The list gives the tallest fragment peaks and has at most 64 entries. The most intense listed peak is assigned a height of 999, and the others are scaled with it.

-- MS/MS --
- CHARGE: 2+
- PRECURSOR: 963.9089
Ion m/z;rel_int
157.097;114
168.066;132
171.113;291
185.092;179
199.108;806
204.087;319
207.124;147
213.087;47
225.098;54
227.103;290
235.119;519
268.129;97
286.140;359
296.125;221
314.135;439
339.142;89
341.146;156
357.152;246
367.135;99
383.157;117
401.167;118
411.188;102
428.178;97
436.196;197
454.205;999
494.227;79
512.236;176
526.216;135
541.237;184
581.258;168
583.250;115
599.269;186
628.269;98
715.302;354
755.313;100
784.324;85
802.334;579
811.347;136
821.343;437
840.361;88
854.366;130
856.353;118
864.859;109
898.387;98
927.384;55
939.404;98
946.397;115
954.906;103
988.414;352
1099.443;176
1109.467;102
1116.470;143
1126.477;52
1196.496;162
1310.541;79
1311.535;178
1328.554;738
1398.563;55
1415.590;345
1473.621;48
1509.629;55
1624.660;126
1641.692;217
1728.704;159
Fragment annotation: 454.205 (y4), 199.108 (b2), 1328.554 (y12), 802.334 (y8), 235.119 (internal PH), 314.135 (internal SPE), 821.343 (y15 2+), 286.140 (b3), 715.302 (y7), 988.414 (y9), 1415.590 (y13), 171.113 (a2), 227.103 (internal PE), 357.152 (y3), 296.125 (internal SPE-H2O), 1641.692 (y15), 436.196 (y4-H2O), 599.269 (b6), 541.237 (y5), 185.092 (internal PS), 1311.535 (y12-NH3), 512.236 (b5), 1099.443 (y10-NH3), 581.258 (b6-H2O), 1728.704 (y16), 341.146 (internal PDQ), 207.124 (internal PH-CO), 1116.470 (y10), 811.347 (b8), 526.216 (internal PESPD), 854.366 (b16 2+), 1624.660 (y15-NH3), 401.167 (internal SPES), 856.353 (y16-NH3 2+), 157.097 (internal PS-CO), 864.859 (y16 2+), 954.906 (prec-H2O 2+), 411.188 (internal PSPE), 628.269 (y6), 939.404 (b9), 268.129 (b3-H2O), 428.178 (internal SPDQ), 339.142 (y3-H2O), 784.324 (y8-H2O), 1310.541 (y12-H2O), 494.227 (b5-H2O), 1398.563 (y13-NH3), 225.098 (internal HS), 1473.621 (b14), 213.087 (internal PD)
Candidates, best first: {"TPSPESPDQWSSSSPHSN": "99%"}
Backbone bonds with an ion: 13 of 17
Protein's organism: Mus musculus
Residues the ladder does not order: T1-P2, P4-E5, P7-D8, S17-N18

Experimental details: Enzyme field: none; sample not digested. Instrument | Q Exactive.